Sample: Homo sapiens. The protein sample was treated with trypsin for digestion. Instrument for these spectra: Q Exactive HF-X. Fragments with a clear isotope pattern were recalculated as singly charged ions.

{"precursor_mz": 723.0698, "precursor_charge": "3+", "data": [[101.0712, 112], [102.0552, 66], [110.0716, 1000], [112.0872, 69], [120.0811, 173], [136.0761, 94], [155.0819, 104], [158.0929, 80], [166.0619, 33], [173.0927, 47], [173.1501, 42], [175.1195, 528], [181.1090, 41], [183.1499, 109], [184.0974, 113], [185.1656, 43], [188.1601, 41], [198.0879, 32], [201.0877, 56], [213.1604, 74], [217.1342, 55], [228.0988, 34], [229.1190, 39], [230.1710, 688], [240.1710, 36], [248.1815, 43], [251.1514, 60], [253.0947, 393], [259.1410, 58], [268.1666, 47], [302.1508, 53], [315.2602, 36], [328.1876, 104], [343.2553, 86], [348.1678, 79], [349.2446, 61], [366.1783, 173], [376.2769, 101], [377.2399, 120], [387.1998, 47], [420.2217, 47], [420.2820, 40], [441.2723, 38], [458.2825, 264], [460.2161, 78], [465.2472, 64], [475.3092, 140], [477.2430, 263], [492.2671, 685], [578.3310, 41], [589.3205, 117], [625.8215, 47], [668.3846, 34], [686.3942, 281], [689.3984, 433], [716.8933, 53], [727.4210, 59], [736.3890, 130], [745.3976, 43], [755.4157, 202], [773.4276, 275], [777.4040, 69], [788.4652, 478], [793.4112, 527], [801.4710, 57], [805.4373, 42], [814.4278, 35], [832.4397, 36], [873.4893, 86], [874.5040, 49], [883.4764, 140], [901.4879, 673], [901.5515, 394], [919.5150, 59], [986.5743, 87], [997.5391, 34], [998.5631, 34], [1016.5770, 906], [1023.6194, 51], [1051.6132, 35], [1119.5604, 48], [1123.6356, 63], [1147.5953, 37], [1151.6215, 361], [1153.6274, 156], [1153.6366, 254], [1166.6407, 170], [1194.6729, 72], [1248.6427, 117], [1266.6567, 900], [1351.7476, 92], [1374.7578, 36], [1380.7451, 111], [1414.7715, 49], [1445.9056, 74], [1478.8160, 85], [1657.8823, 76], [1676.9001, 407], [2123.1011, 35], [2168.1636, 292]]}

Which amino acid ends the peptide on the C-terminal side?
The residue is arginine (R).

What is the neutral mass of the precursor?
First m/z − 1.00728, then × 3: 2166.188 Da.

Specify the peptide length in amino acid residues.
Peptide length = 17 residues.

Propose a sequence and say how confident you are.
{"(+229.16)-LDK(+100.02)SQIHDIVLVGGSTR": "good, 90%"}

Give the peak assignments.
Imm-H = 110.0716; y(10) = 1016.5770; b(8) = 1266.6567; cleaved tag = 230.1710; b(5) = 901.4879; y(1) = 175.1195; y(8) = 788.4652; y(7) = 689.3984; y(9) = 901.5515; int HD = 253.0947; b(7) = 1151.6215; b(3) = 686.3942; b(4) = 773.4276; b(2) = 458.2825; y(5) = 477.2430; y(11) = 1153.6366; b(4)-H2O = 755.4157; int IHD = 366.1783; b(5)-H2O = 883.4764; b(8)-H2O = 1248.6427; Imm-Q = 101.0712; int DIV = 328.1876; a(5) = 873.4893; b(1) = 343.2553; b(10) = 1478.8160; y(1)-NH3 = 158.0929; y(5)-NH3 = 460.2161; int IV = 213.1604; Imm-R-NH3 = 112.0872; int HDIV = 465.2472; a(7) = 1123.6356; int IH = 251.1514; y(2)-NH3 = 259.1410; b(13)^2+ = 874.5040; y(4) = 420.2217; int IV-CO = 185.1656; int DI = 229.1190; int DIVL = 441.2723; a(1) = 315.2602; b(6)-NH3 = 997.5391; b(3)-H2O = 668.3846; y(10)-H2O = 998.5631

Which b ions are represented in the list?
b1, b2, b3, b4, b5, b7, b8, b10 and b13.

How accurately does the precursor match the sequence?
Theory gives m/z 723.0689; the error is then +1.3 ppm.